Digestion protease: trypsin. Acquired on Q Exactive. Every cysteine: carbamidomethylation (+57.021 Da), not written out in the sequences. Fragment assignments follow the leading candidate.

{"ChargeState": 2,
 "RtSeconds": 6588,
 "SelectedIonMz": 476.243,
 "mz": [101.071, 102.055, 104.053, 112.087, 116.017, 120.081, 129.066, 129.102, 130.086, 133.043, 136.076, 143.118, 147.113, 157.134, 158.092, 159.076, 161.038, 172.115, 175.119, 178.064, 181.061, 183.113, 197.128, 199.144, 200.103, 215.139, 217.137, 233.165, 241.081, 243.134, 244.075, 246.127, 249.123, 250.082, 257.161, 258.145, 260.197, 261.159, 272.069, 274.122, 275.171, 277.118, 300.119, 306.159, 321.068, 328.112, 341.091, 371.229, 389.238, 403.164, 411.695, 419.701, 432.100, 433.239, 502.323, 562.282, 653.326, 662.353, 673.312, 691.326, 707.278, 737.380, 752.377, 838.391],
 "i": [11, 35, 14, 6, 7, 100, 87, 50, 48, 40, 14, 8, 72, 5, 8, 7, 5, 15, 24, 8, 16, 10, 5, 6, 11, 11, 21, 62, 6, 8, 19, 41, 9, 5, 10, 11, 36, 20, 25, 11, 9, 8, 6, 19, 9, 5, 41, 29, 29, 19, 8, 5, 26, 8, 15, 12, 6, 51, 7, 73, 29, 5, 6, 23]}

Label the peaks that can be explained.
147.11 [y1 +K], 275.17 [y2 +Q], 433.24 [y4 +SA], 562.28 [y5 +E], 691.33 [y6 +E], 838.39 [y7 +F], 419.70 [y7(2+)], 261.16 [b2 +LF], 129.10 [y1-H2O], 130.09 [y1-NH3], 257.16 [y2-H2O], 258.15 [y2-NH3], 673.31 [y6-H2O], 233.17 [a2], 101.07 [imm(Q)], 102.06 [imm(E)], 120.08 [imm(F)]

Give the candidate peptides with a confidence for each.
1. LFEESAQK - 99%

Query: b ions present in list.
b2.

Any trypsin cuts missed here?
Count: 0.

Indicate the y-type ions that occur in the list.
y1, y2, y4, y5, y6 and y7.

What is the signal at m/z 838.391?
m/z 838.391 is assigned as y7, that is, the last 7 residues (FEESAQK), charge 1+.